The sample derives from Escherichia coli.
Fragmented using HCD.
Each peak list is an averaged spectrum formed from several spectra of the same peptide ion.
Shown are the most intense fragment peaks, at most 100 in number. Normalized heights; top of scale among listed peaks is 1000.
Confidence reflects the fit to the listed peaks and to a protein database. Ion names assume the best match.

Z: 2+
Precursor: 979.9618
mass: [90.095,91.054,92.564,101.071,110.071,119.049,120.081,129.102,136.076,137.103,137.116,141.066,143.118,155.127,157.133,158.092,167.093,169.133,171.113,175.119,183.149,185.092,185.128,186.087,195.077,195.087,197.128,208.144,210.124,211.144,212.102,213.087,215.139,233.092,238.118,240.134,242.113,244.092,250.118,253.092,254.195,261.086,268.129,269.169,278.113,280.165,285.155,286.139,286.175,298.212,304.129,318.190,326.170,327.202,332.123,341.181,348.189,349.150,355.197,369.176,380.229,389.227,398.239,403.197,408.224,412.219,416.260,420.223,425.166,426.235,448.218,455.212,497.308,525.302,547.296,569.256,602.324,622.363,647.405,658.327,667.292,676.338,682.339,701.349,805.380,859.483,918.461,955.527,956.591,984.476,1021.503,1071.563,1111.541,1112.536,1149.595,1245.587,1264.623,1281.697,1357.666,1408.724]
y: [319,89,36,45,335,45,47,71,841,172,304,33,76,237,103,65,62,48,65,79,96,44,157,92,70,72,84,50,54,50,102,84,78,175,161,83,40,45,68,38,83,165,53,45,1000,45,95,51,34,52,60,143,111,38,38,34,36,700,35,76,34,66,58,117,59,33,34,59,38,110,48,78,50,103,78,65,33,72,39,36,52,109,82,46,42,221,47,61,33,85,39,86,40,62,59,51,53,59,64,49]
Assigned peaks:
* 278.11 = b2
* 349.15 = b3
* 448.22 = b4
* 676.34 = b6
* 129.10 = y1-H2O
* 569.26 = y9-H2O^2
* 261.09 = b2-NH3
* 332.12 = b3-NH3
* 658.33 = b6-H2O
* 250.12 = a2
* 420.22 = a4
* 285.16 = internal NAV
* 398.24 = internal NAVI
* 101.07 = imm. Q
* 136.08 = imm. Y
Hits:
1. YNAVIDQM(+57.02)LE(+57.02)EGTAYK [40%]
2. YNAVIDQM(+57.02)LEE(+57.02)GTAYK [40%]
3. none of these [20%]
Too few site-determining ions to place the modification firmly.